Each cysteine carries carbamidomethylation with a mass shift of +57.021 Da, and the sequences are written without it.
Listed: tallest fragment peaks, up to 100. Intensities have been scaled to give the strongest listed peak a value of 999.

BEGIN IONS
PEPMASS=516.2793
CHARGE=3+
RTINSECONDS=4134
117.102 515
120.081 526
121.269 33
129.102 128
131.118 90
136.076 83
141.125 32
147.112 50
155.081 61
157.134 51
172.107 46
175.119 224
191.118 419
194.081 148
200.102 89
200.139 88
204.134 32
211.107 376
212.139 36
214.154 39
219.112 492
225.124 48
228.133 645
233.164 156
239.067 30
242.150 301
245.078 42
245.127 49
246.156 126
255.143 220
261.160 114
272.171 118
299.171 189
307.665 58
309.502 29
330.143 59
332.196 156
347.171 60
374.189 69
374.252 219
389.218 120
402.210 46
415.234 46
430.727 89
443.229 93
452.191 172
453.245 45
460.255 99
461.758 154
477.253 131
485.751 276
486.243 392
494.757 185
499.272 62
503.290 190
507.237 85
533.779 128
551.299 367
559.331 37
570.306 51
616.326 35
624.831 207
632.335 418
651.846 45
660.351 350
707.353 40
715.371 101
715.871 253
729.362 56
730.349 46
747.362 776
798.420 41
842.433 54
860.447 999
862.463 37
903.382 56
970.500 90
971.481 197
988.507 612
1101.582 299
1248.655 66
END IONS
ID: VQAFLQLDEEKAR (99%)
PTMs: none
Precursor mass error: +0.6 ppm
Bonds covered: 11 of 12
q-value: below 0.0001
Source protein: Glutamyl-tRNA(Gln) amidotransferase subunit A (gatA, A0ABM5LTF3)
Position in protein: 40-52
Protein's organism: Bacillus atrophaeus
Assignments:
175.119 y1
246.156 y2
374.252 y3
503.290 y4
632.335 y5
747.362 y6
860.447 y7
430.727 y7^2+
988.507 y8
494.757 y8^2+
1101.582 y9
551.299 y9^2+
1248.655 y10
624.831 y10^2+
660.351 y11^2+
228.133 b2
299.171 b3
307.665 y5-H2O^2+
842.433 y7-H2O
970.500 y8-H2O
971.481 y8-NH3
485.751 y8-H2O^2+
486.243 y8-NH3^2+
715.371 y12-H2O^2+
715.871 y12-NH3^2+
211.107 b2-NH3
200.139 a2
172.107 internal-QA-CO
191.118 internal-AF-CO
200.102 internal-QA
214.154 internal-LQ-CO
219.112 internal-AF
233.164 internal-FL-CO
242.150 internal-LQ
245.078 internal-DE
261.160 internal-FL
332.196 internal-AFL
347.171 internal-QAF
389.218 internal-FLQ
460.255 internal-QAFL
120.081 imm F

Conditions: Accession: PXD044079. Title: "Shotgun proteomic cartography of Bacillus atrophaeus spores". Species sampled: Bacillus atrophaeus ATCC 9372. Recorded for this sample: strain: ATCC 9372; material: spores; extract: SDS-PAGE single band, trypsin digest. Proteins were cut into peptides with trypsin. Data were collected on Q Exactive HF.